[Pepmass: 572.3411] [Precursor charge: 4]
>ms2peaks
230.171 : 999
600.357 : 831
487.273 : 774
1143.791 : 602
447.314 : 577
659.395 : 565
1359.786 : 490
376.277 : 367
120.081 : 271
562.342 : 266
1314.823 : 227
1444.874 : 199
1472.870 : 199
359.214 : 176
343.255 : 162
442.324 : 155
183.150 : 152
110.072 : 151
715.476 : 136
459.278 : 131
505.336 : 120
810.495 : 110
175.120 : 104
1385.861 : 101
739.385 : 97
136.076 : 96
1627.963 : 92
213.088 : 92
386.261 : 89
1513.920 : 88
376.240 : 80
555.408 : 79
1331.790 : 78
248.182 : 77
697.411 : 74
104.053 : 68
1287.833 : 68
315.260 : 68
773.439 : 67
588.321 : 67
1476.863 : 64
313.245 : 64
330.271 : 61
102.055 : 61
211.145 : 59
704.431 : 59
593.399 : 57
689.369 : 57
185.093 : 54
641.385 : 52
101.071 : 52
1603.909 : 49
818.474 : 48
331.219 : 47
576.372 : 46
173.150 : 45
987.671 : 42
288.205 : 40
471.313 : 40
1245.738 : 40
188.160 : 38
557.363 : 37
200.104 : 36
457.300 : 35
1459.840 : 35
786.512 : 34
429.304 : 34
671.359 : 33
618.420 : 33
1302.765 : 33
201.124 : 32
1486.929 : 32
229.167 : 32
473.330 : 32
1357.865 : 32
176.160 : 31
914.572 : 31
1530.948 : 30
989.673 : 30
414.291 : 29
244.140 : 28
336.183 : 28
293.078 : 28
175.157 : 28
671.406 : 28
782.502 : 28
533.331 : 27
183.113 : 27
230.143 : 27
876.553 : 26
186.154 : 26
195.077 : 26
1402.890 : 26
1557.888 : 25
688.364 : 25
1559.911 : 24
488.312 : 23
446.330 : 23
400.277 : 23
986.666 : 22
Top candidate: [TMT6plex]-EQLPIFK[TMT6plex]AQNPDAK[TMT6plex] [0.99]
Formula: C96[13C]12H175N22[15N]3O28 | Precursor error: +0.0 ppm | Bond coverage: 12 of 13 | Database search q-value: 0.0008 | Protein match: Transcription factor A, mitochondrial (TFAM, Q00059) | Residues: 63-76 | Measured neutral mass: 2285.335 Da
Assignments: 376.277 -> y1 | 447.314 -> y2 | 562.342 -> y3 | 659.395 -> y4 | 773.439 -> y5 | 1476.863 -> y9 | 359.214 -> b1 | 487.273 -> b2 | 600.357 -> b3 | 697.411 -> b4 | 810.495 -> b5 | 1314.823 -> b7 | 1385.861 -> b8 | 1513.920 -> b9 | 1627.963 -> b10 | 429.304 -> y2-H2O | 641.385 -> y4-H2O | 1459.840 -> y9-NH3 | 331.219 -> a1 | 459.278 -> a2 | 782.502 -> a5 | 1357.865 -> a8 | 183.150 -> internal LP-CO | 185.093 -> internal PD-CO | 200.104 -> internal AQ | 211.145 -> internal LP | 213.088 -> internal PD | 505.336 -> internal FK[TMT6plex] | 557.363 -> internal K[TMT6plex]AQ | 576.372 -> internal FK[TMT6plex]A | 618.420 -> internal IFK[TMT6plex] | 671.406 -> internal K[TMT6plex]AQN | 704.431 -> internal FK[TMT6plex]AQ | 715.476 -> internal PIFK[TMT6plex] | 786.512 -> internal PIFK[TMT6plex]A | 914.572 -> internal PIFK[TMT6plex]AQ | 101.071 -> imm(Q) | 102.055 -> imm(E) | 120.081 -> imm(F) | 230.171 -> whole tag

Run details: Source organism: Homo sapiens. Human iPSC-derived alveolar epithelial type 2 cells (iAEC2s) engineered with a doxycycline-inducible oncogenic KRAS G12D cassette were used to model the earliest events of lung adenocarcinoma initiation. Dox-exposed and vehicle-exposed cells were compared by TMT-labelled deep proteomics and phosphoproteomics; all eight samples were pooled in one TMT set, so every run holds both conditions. Experimental condition: strain: iPSC line with NKX2-1 GFP and SFTPC tdTomato reporters; material: iPSC-derived alveolar epithelial type 2 cells; genotype: doxycycline-inducible KRAS G12D in AAVS1; extract: whole proteome; tmt mix: doxycycline vs vehicle. The digesting enzyme was trypsin. Acquisition instrument: Q Exactive HF-X. Charge deconvolution was applied to those fragments whose charge was readable.